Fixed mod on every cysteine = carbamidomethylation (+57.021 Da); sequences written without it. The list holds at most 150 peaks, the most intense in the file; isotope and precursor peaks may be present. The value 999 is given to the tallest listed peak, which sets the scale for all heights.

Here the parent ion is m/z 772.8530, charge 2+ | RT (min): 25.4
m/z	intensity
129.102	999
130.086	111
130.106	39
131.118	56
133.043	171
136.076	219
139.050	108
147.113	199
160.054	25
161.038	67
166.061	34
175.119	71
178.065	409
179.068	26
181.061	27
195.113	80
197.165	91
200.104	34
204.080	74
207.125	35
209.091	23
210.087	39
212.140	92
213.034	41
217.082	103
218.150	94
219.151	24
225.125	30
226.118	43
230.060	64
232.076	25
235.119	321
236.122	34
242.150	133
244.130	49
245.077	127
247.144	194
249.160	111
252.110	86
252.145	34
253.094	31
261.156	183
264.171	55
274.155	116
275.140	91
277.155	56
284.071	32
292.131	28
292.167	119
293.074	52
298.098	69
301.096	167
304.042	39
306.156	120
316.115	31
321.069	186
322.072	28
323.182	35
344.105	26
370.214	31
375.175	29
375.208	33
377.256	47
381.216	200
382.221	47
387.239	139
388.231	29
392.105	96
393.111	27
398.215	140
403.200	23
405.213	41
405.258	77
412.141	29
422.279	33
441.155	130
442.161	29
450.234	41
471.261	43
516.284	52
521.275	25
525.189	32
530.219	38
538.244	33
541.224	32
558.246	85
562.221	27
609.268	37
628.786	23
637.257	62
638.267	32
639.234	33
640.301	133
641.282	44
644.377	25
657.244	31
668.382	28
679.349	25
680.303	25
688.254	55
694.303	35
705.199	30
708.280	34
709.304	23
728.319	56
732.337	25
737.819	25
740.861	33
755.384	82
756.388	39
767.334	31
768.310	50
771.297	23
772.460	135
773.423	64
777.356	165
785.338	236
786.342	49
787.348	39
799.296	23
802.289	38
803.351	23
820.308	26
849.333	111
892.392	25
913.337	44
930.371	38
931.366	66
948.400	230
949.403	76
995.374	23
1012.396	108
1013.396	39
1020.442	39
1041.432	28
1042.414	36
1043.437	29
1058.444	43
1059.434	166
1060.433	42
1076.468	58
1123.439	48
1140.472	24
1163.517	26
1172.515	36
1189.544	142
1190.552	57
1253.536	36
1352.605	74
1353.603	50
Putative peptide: KYLQYGSM(+15.99)CHNK - 99%
Modifications: oxidation on M8
Chemical formula: C66H101N19O20S2
Monoisotopic mass: 1543.6912 Da
Backbone bonds with an ion: 8 of 11
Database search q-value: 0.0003
Measured neutral mass: 1543.691 Da
Order taken from the database: K1-Y2, G6-M8
Peak assignments: 129.102: y1-H2O, 785.338: y7-CH4SO, 948.400: y8-CH4SO, 136.076: immonium Y, 147.113: y1, 261.156: y2, 133.043: immonium C(cam), 1189.544: y10-CH4SO, 398.215: y3, 387.239: b3-H2O, 292.167: b2, 274.155: b2-H2O, 849.333: y7, 130.086: y1-NH3, 1012.396: y8, 275.140: b2-NH3, 558.246: y4, 949.403: y8-CH4SO 13C, 1352.605: y11-CH4SO, 1190.552: y10-CH4SO 13C, 728.319: y6-CH4SO, 264.171: a2, 688.254: y5-NH3, 516.284: b4-NH3, 1353.603: y11-CH4SO 13C, 244.130: y2-NH3, 786.342: y7-CH4SO 13C, 1123.439: y9-NH3, 377.256: a3, 641.282: y5-CH4SO, 405.213: YLQ internal, 130.106: y1-H2O 13C, 1013.396: y8 13C, 787.348: y7-CH4SO 13C2, 1253.536: y10, 541.224: y4-NH3, 412.141: CHN internal, 562.221: y9-NH3++, 679.349: b5-NH3, 1140.472: y9, 995.374: y8-NH3

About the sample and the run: Cleaved with trypsin. Instrument and fragmentation method: Q Exactive, HCD.